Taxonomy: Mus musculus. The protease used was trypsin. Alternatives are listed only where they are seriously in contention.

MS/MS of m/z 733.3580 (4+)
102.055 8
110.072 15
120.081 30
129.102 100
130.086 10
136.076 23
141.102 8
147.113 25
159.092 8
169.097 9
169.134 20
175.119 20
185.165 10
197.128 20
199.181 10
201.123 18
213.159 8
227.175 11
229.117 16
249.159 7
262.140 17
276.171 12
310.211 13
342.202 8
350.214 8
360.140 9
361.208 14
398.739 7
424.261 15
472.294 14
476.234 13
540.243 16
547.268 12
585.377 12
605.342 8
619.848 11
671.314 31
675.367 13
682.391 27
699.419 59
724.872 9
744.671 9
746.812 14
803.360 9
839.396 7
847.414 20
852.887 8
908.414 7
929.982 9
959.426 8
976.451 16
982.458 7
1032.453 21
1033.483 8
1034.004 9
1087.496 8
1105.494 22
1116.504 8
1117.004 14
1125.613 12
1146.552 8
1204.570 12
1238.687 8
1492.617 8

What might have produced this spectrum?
{"KFPVLNPATEEVIC[Trioxidation]HVEEGDKADVDK": "90%"}

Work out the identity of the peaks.
129.10 -> y1-18 | 699.42 -> b6 | 671.31 -> y12^2 | 120.08 -> imm(F) | 682.39 -> b6-17 | 147.11 -> y1 | 1105.49 -> y10 | 1032.45 -> y18^2 | 169.13 -> internal PV-28 | 197.13 -> internal PV | 847.41 -> y8 | 201.12 -> internal EV-28 | 262.14 -> y2 | 976.45 -> y9 | 229.12 -> internal EV | 110.07 -> imm(H) | 1117.00 -> y20^2 isotope | 746.81 -> y13^2 | 472.29 -> b4 | 361.21 -> y3 | 675.37 -> y6 | 476.23 -> y4 | 310.21 -> internal PVL | 1204.57 -> y11 | 585.38 -> b5 | 276.17 -> b2 | 547.27 -> y5 | 130.09 -> y1-17 | 185.17 -> internal VL-28 | 360.14 -> internal TEE | 803.36 -> y14^2 | 744.67 -> y20^3 | 1034.00 -> b18-17^2 | 169.10 -> internal PA | 959.43 -> y9-17 | 1033.48 -> b18-18^2 | 342.20 -> internal EVI | 1087.50 -> y10-18 | 213.16 -> internal VL | 852.89 -> y15^2 | 1116.50 -> y20^2 | 102.06 -> imm(E) | 350.21 -> b6^2 | 141.10 -> internal PA-28 | 1492.62 -> y13 | 908.41 -> y16-18^2 | 398.74 -> b7^2

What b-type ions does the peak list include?
b2, b4, b5, b6 and b7.

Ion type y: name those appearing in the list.
y1, y2, y3, y4, y5, y6, y8, y9, y10, y11, y12, y13, y14, y15, y18 and y20.

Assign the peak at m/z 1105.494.
m/z 1105.494 = y10; the last 10 residues (EEGDKADVDK), charge 1+.

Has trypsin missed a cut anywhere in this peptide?
Missed after K1 and K21; count 2.